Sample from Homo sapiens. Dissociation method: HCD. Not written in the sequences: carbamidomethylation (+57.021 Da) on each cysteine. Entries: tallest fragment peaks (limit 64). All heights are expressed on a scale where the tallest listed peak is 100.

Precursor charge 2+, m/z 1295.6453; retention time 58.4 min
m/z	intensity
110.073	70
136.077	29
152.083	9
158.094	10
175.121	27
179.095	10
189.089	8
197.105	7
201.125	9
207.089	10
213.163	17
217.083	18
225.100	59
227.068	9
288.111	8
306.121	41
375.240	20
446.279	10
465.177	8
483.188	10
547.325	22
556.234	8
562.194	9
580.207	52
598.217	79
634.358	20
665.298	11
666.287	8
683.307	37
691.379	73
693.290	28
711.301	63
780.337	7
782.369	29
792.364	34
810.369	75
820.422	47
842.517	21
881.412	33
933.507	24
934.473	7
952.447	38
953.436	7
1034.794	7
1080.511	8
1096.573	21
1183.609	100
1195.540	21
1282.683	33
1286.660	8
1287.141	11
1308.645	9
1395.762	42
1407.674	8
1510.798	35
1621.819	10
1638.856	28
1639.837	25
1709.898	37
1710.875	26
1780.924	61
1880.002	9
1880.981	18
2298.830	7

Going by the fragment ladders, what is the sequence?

The precursor ion (m/z 1295.6453, charge 2+) has a neutral mass of 2589.276 Da.

y-ion ladder, read starting at the C-terminus, from H2O plus a proton (19.018):
y1 175.121: +156.103 = R
y3 375.240: +200.119 = a gap that fits L/I + S, or T + V (order open)
y4 446.279: +71.039 = A
y5 547.325: +101.046 = T
y6 634.358: +87.033 = S
y7 691.379: +57.021 = G
y8 820.422: +129.043 = E
y9 933.507: +113.085 = L/I
y10 1096.573: +163.066 = Y
y11 1183.609: +87.036 = S
y12 1282.683: +99.074 = V
y13 1395.762: +113.079 = L/I
y14 1510.798: +115.036 = D
y15 1638.856: +128.058 = Q
y16 1709.898: +71.042 = A
y17 1780.924: +71.026 = A
y18 1880.002: +99.078 = V
Whole peptide (MH+) minus the last y ion: 710.28 = an unresolved gap

Stepping through the b ions from the N-terminus, beginning from a proton (1.007):
b2 225.100: +224.093 = a gap that fits H + S (order open)
b4 483.188: +258.088 = a gap consistent with E + E
b5 598.217: +115.029 = D
b6 711.301: +113.084 = L/I
b7 810.369: +99.068 = V
b8 881.412: +71.043 = A
b9 952.447: +71.035 = A
b10 1080.511: +128.064 = Q
b11 1195.540: +115.029 = D
b13 1407.674: +212.134 = a gap that fits L/I + V (order open)

From these steps alone: {224.093}{258.088}DLVAAQDLVSYLEGSTA{200.119}R. Any L could be I.

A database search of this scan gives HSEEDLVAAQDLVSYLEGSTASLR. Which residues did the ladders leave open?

The gap of 224.093 is HS, calculated 224.091.
The gap of 258.088 is EE, calculated 258.085.
The gap of 200.119 is SL, calculated 200.116.
Peptide mass: 2589.256 Da (calculated).

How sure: very strong
Interpreted peaks: y1+ +R = 175.121 | y3+ +SL = 375.240 | y4+ +A = 446.279 | y5+ +T = 547.325 | y6+ +S = 634.358 | y7+ +G = 691.379 | y8+ +E = 820.422 | y9+ +L = 933.507 | y10+ +Y = 1096.573 | y11+ +S = 1183.609 | y12+ +V = 1282.683 | y13+ +L = 1395.762 | y14+ +D = 1510.798 | y15+ +Q = 1638.856 | y16+ +A = 1709.898 | y17+ +A = 1780.924 | y18+ +V = 1880.002 | b2+ +HS = 225.100 | b4+ +EE = 483.188 | b5+ +D = 598.217 | b6+ +L = 711.301 | b7+ +V = 810.369 | b8+ +A = 881.412 | b9+ +A = 952.447 | b10+ +Q = 1080.511 | b11+ +D = 1195.540 | b13+ +LV = 1407.674 | y1-NH3+ = 158.094 | y15-NH3+ = 1621.819 | b2-H2O+ = 207.089 | b4-H2O+ = 465.177 | b5-H2O+ = 580.207 | b6-H2O+ = 693.290 | b7-H2O+ = 792.364 | a2+ = 197.105 | a6+ = 683.307 | precursor-H2O++ = 1286.660 | precursor-NH3++ = 1287.141 | ST internal = 189.089 | SL internal = 201.125 | LV internal = 213.163 | SE internal = 217.083 | imm(H) = 110.073 | imm(Y) = 136.077